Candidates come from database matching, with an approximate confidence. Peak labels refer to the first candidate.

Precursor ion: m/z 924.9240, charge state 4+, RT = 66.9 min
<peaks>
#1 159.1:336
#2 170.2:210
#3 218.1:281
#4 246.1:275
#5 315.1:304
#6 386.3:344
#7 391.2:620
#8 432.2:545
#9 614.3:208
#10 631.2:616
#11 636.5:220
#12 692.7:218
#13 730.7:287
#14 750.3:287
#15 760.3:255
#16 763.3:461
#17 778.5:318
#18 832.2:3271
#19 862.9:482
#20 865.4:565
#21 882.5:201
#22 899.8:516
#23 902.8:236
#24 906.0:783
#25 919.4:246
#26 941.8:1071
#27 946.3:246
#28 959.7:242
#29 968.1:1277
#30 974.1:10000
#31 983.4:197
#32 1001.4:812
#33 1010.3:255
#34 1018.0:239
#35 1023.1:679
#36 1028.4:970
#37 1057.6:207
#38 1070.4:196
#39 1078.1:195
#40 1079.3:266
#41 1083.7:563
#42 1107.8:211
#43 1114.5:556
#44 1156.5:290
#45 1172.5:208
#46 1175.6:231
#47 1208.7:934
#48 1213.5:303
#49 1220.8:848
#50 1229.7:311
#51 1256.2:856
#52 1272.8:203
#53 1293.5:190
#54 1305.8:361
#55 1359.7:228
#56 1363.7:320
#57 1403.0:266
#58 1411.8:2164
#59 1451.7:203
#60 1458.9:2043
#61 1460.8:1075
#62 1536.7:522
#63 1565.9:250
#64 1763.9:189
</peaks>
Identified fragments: 763.3 -> y7 | 1001.4 -> y9 | 1114.5 -> y10 | 1213.5 -> y11 | 1536.7 -> y13 | 1763.9 -> y15 | 1028.4 -> y17++ | 1220.8 -> y21++ | 1256.2 -> y22++ | 1305.8 -> y23++ | 1411.8 -> y25++ | 941.8 -> y25+++ | 974.1 -> y26+++ | 246.1 -> b2 | 432.2 -> b3 | 631.2 -> b5 | 778.5 -> b6 | 983.4 -> y9-H2O | 614.3 -> b5-NH3 | 760.3 -> b6-H2O | 1458.9 -> b25-H2O++ | 218.1 -> a2 | 159.1 -> Imm-W
First choice: NMWQAFPPDVAGNVDYKNIC[+57.0215]YVITHGEDKEGE
Confidence: 0.99
Other possibilities: none
Modifications: carbamidomethylation on C20
Molecular formula: C163H238N42O53S2
Calculated monoisotopic mass: 3695.6661 Da
Precursor error: +0.2 ppm
Intensity explained: 57%
Cleavages seen: 15 of 31
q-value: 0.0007

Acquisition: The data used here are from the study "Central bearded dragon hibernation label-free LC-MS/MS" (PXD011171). The sample analysed here came from Pogona vitticeps. The digest was prepared with trypsin. Source instrument: Orbitrap Fusion Lumos. The fragment scans are low resolution (about ±0.5 m/z).